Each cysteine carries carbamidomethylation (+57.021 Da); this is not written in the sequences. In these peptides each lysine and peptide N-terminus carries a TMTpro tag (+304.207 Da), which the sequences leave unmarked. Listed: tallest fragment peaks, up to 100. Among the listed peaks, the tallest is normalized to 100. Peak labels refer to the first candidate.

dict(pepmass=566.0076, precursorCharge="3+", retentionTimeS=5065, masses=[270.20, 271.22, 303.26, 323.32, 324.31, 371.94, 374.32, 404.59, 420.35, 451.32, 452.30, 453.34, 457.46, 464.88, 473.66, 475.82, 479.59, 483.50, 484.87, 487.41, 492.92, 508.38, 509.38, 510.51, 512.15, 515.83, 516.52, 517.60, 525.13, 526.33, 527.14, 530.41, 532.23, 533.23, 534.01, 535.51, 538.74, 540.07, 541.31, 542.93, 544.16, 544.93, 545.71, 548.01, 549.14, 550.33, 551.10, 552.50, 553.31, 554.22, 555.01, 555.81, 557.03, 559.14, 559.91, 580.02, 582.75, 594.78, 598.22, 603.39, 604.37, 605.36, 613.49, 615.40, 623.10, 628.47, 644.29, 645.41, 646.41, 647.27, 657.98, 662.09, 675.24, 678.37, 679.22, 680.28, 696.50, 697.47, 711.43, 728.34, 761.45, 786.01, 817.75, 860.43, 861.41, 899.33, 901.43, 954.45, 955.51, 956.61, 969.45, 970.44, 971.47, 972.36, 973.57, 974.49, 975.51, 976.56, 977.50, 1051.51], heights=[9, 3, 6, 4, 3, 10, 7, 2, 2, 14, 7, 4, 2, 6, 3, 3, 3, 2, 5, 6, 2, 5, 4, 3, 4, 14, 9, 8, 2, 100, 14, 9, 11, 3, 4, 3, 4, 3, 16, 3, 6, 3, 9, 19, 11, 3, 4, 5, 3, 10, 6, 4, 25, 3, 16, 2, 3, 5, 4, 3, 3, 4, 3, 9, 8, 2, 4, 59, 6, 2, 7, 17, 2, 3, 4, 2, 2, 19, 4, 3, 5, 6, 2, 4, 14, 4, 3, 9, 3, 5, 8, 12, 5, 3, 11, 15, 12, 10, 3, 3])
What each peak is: y2 +QR = 303.26 | y3 +A = 374.32 | y4 +L = 487.41 | y5 +Q = 615.40 | y8 +PEI = 954.45 | y9 +P = 1051.51 | y9(2+) = 526.33 | b2 +VQ = 532.23 | b3 +L = 645.41 | b4(2+) +P = 371.94 | b7(2+) +PEI = 541.31 | b9(2+) +QL = 662.09 | b10(2+) +A = 697.47 | b2+i = 533.23 | b3+i = 646.41 | y8+i = 955.51
Peptide call: VQLPPEIQLAQR, probability 0.99
Modifications: only the fixed ones | Calculated mass: 1695.0004 Da | Precursor error: +0.3 ppm | Protein match: Ribosomal RNA processing protein 1 homolog A (RRP1, P56182) | Organism: Homo sapiens | Stretches of unproven order: V1-Q2, P5-I7, Q11-R12

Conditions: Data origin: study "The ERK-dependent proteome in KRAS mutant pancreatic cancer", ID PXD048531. The sample under study is from Homo sapiens. The sample: material: cultured cells; health: pancreatic ductal adenocarcinoma (KRAS mutant); extract: total peptides (global proteome); multiplexed conditions: SCH772984 1 uM vs vehicle (DMSO), 1 h and 24 h; fraction: 8. Proteins were cut into peptides with trypsin. Fragmentation was carried out by CID, with Orbitrap Fusion Lumos as the instrument. Low-resolution MS/MS; allow 0.5 m/z on fragment masses.